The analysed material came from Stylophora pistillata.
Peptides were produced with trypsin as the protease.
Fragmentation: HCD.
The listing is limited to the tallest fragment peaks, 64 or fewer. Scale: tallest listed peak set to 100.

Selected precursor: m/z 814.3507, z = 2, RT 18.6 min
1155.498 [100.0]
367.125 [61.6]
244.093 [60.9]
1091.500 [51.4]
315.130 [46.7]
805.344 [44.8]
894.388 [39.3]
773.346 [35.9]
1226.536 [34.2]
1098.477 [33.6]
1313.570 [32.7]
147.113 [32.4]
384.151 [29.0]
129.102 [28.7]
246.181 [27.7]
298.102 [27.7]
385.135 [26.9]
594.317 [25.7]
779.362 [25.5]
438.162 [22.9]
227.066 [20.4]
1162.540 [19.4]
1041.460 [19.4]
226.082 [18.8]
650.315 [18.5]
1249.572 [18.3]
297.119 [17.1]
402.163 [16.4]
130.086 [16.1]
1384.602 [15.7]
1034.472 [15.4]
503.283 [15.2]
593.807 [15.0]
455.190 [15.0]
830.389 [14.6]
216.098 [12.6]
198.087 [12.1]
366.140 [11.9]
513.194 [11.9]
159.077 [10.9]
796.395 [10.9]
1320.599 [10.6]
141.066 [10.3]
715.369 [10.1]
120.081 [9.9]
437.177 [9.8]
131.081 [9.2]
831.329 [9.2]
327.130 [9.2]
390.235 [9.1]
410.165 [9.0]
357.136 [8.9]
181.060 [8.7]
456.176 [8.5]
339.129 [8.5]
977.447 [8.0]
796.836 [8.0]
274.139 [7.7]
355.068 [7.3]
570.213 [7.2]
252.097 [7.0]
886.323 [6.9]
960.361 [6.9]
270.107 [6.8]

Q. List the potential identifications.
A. {"QDASAGGFDEM(+15.99)QEVK": "almost certain, 99%"}

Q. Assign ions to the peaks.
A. y1+ at 147.113; y2+ at 246.181; y4+ at 503.283; y5+ at 650.315; y6+ at 779.362; y7+ at 894.388; y8+ at 1041.460; y9+ at 1098.477; y10+ at 1155.498; y11+ at 1226.536; y12+ at 1313.570; y13+ at 1384.602; b2+ at 244.093; b3+ at 315.130; b4+ at 402.163; y1-H2O+ at 129.102; y1-NH3+ at 130.086; y7-CH4SO+ at 830.389; y9-CH4SO+ at 1034.472; y10-CH4SO+ at 1091.500; y11-CH4SO+ at 1162.540; y12-CH4SO+ at 1249.572; y13-CH4SO+ at 1320.599; b2-H2O+ at 226.082; b2-NH3+ at 227.066; b3-H2O+ at 297.119; b3-NH3+ at 298.102; b4-H2O+ at 384.151; b4-NH3+ at 385.135; b5-H2O+ at 455.190; b5-NH3+ at 456.176; b6-NH3+ at 513.194; b7-NH3+ at 570.213; b9-H2O+ at 831.329; b10-H2O+ at 960.361; a2+ at 216.098; prec-H2O++ at 805.344; AS-CO internal at 131.081; AS-H2O internal at 141.066; AS internal at 159.077; imm. F at 120.081